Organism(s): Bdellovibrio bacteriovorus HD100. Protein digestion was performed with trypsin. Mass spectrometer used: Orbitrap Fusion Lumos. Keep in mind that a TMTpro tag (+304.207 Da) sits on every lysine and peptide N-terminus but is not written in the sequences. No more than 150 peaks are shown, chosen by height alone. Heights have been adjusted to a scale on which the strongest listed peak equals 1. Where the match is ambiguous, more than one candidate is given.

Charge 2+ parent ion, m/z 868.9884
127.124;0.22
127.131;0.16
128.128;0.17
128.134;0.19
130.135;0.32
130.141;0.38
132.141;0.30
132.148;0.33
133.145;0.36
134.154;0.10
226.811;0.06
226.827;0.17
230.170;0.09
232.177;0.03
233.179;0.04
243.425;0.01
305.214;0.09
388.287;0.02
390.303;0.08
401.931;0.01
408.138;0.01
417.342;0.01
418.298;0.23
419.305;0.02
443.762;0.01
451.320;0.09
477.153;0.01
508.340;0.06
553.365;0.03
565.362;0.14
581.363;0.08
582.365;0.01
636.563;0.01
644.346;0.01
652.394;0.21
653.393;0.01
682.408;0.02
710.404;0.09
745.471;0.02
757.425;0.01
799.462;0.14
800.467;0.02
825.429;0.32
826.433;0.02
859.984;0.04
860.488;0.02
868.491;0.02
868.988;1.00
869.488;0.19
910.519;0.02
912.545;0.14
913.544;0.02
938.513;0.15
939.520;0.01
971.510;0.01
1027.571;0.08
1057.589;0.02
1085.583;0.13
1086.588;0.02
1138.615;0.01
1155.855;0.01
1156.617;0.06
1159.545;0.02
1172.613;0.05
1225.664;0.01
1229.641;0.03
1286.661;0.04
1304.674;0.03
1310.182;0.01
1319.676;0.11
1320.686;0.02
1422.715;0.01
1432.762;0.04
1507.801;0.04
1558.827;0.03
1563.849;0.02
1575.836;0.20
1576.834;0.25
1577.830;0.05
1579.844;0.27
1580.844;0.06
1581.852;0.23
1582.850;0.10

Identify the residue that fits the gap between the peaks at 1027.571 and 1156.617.
The gap amounts to 129.046; the matching residue is glutamate (E) at residue mass 129.043.

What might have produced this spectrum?
1. LYEDLFSGGK (99%)

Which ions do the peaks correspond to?
127.124 is reporter, 127.131 is reporter, 128.128 is reporter, 128.134 is reporter, 130.135 is reporter, 130.141 is reporter, 132.141 is reporter, 132.148 is reporter, 133.145 is reporter, 134.154 is reporter, 305.214 is tag ion, 390.303 is a1, 408.138 is YED internal, 418.298 is b1, 419.305 is b1 M+1, 451.320 is y1, 508.340 is y2, 553.365 is a2, 565.362 is y3, 581.363 is b2, 582.365 is b2 M+1, 652.394 is y4, 653.393 is y4 M+1, 682.408 is a3, 710.404 is b3, 799.462 is y5, 800.467 is y5 M+1, 825.429 is b4, 826.433 is b4 M+1, 859.984 is p-H2O^2, 860.488 is p-H2O^2 M+1, 868.988 is p^2, 869.488 is p^2 M+1, 910.519 is a5, 912.545 is y6, 913.544 is y6 M+1, 938.513 is b5, 939.520 is b5 M+1, 1027.571 is y7, 1057.589 is a6, 1085.583 is b6, 1086.588 is b6 M+1, 1138.615 is y8-H2O, 1156.617 is y8, 1172.613 is b7, 1229.641 is b8, 1286.661 is b9, 1319.676 is y9, 1320.686 is y9 M+1